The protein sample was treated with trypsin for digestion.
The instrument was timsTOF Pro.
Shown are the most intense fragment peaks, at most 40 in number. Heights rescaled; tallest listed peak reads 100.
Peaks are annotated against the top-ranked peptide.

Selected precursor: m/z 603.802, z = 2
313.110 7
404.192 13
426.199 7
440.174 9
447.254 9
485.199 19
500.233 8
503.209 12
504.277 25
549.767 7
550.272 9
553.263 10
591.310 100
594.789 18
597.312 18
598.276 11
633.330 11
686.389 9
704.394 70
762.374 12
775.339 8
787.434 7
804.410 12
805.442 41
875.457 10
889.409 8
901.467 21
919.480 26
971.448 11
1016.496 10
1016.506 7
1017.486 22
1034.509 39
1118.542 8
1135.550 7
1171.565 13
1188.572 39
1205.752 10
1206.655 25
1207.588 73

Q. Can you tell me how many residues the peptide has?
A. The peptide has 12 residues.

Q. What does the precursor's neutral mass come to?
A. 1205.589 Da, calculated as (m/z − 1.00728) × 2.

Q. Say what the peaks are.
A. [(447.254, "y4+"), (504.277, "y5+"), (591.310, "y6+"), (704.394, "y7+"), (805.442, "y8+"), (919.480, "y9+"), (1034.509, "y10+"), (1135.550, "y11+"), (503.209, "b5+"), (686.389, "y7-H2O+"), (787.434, "y8-H2O+"), (901.467, "y9-H2O+"), (1016.496, "y10-H2O+"), (1017.486, "y10-NH3+"), (1118.542, "y11-NH3+"), (485.199, "b5-H2O+"), (598.276, "b6-H2O+"), (971.448, "b10-H2O+"), (594.789, "precursor-H2O++")]

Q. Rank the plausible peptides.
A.
  ATDNTLSGTQAK (prob. 99%)

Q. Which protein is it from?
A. Uncharacterized protein (XAT740_LOCUS13639, A0A814HG20, Adineta ricciae), residues 328 to 339 (other genes whose proteins hold it: 2).

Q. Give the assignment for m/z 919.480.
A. m/z 919.480 is due to y9+, that is, the last 9 residues (NTLSGTQAK), charge 1+.

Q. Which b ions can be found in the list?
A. b5.

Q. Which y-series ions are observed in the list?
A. y4, y5, y6, y7, y8, y9, y10 and y11.